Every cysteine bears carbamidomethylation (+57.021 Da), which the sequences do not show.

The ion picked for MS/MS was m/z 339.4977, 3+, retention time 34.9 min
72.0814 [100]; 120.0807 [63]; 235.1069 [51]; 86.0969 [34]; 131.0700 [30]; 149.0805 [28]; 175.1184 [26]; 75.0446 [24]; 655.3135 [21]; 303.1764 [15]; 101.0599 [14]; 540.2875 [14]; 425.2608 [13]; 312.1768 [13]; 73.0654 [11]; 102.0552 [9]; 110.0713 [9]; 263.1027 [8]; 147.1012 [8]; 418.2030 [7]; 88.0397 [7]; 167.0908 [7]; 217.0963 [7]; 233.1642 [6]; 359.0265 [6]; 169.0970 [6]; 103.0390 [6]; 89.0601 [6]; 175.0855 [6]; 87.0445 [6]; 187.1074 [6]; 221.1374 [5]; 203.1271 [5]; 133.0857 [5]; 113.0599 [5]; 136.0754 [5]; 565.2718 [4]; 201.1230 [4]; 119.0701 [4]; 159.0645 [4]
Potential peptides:
1) VDFDDIHR, probability 99%
Molecular formula: C44H65N13O15; Precursor mass error: -1.0 ppm; Backbone bonds with an ion: 5 of 7; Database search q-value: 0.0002; Stretches of unproven order: V1-F3
Assignments:
  175.1184 y1
  312.1768 y2
  425.2608 y3
  540.2875 y4
  655.3135 y5
  187.1074 a2
  235.1069 internal DF-CO
  263.1027 internal DF
  72.0814 immonium V
  86.0969 immonium L/I
  88.0397 immonium D
  110.0713 immonium H
  120.0807 immonium F

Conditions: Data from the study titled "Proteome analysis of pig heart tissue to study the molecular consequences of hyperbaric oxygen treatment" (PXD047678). Taxon: Sus scrofa domesticus. The sample: material: heart tissue (left ventricle); treatment: control (normobaric ventilation); extract: Triton X-100 insoluble pellet (myofilaments). Peptides were produced with trypsin as the protease. Recorded with HCD fragmentation (instrument: Q Exactive).